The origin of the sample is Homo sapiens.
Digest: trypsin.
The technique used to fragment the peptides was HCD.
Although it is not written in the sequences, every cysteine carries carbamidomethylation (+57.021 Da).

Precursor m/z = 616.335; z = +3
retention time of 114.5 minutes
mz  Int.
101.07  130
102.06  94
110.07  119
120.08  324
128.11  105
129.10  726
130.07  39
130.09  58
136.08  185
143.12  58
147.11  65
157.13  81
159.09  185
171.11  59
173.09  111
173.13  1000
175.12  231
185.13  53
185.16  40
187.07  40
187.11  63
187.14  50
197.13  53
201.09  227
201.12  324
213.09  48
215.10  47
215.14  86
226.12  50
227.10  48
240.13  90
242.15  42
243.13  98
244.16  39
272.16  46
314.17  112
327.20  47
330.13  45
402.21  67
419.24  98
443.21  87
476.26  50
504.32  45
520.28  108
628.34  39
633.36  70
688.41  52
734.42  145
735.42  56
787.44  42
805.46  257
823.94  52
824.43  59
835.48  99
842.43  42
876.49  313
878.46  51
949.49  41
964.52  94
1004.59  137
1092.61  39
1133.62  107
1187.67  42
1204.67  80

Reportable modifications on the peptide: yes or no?
None.

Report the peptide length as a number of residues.
It has 17 residues.

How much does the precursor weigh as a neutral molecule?
In daltons, 1845.983, from (m/z − 1.00728) × 3.

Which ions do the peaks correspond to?
y1 at 175.12; y3 at 419.24; y4 at 520.28; y6 at 734.42; y7 at 805.46; y8 at 876.49; y9 at 1004.59; y10 at 1133.62; y11 at 1204.67; y15^2 at 823.94; b2 at 201.12; b3 at 272.16; y3-NH3 at 402.21; y7-H2O at 787.44; a2 at 173.13; a3 at 244.16; int. VA-CO at 143.12; int. VA at 171.11; int. AT at 173.09; int. TI-CO at 187.14; int. TI-H2O at 197.13; int. AE at 201.09; int. TI at 215.14; int. EL at 243.13; int. AEL at 314.17; int. EAE at 330.13; int. AELE at 443.21; E immonium at 102.06; F immonium at 120.08

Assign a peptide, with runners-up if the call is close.
TVAELEAEKAATITPFR
Reliability: very high

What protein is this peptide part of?
NAD(P) transhydrogenase, mitochondrial (NNT, Q13423), residues 454 to 470.

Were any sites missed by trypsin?
The count is 1, after K9.

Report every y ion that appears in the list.
y1, y3, y4, y6, y7, y8, y9, y10, y11 and y15.

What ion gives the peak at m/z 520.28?
For m/z 520.28, the assignment is y4: the last 4 residues (TPFR), charge 1+.